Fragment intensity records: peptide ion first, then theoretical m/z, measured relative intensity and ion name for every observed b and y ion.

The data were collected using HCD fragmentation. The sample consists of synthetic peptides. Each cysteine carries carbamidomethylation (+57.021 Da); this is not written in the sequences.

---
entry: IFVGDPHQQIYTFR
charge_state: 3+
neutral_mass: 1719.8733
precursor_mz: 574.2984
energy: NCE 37
MZ: [955.500,595.309,546.783,827.441,261.160,586.298,699.382,175.119,1092.558,1189.611,423.235,730.868,322.187,681.333,804.402,1361.660,532.277,652.823]
h: [1000,990,720,570,410,310,260,200,180,160,130,90,80,70,50,30,20,20]
ion: ["y7+","y9++","y8++","y6+","b2+","y4+","y5+","y1+","y8+","y9+","y3+","y12++","y2+","y11++","y13++","y11+","b5+","y10++"]

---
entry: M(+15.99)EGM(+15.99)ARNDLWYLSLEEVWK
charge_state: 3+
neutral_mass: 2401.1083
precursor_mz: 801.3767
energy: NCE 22
MZ: [700.292,890.462,618.760,1003.546,756.834,1166.609,690.346,1050.434,803.430,525.721,800.350,1236.514,583.808,676.848,1352.688,333.192,469.179,985.935,1035.469,1063.522,147.113,561.303,921.413,1128.509,502.277,277.085,432.261,1399.577,856.892,937.350]
h: [1000,932,818,614,523,477,273,273,250,227,205,159,136,136,136,114,114,114,114,114,91,91,91,91,68,45,45,45,23,23]
ion: ["b11++","y7+","b10++","y8+","b12++","y9+","y5+","b9+","y6+","b9++","b13++","b10+","y9++","y10++","y10+","y2+","b8++","b16++","b17++","y17++","y1+","y4+","b15++","b18++","y8++","b2+","y3+","b11+","b14++","b8+"]

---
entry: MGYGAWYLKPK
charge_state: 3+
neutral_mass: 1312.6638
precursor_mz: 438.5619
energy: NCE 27
MZ: [591.819,244.166,648.408,485.345,834.487,481.777,962.546,563.308,372.261,189.069,417.747,453.266,324.708,905.524,480.191,147.113,666.270,243.176,409.154,352.133,829.334]
h: [1000,710,690,470,430,410,380,370,320,200,160,110,100,100,70,60,60,50,40,30,20]
ion: ["y10++","y2+","y5+","y4+","y6+","y8++","y8+","y9++","y3+","b2+","y6++","y7++","y5++","y7+","b5+","y1+","b6+","y4++","b4+","b3+","b7+"]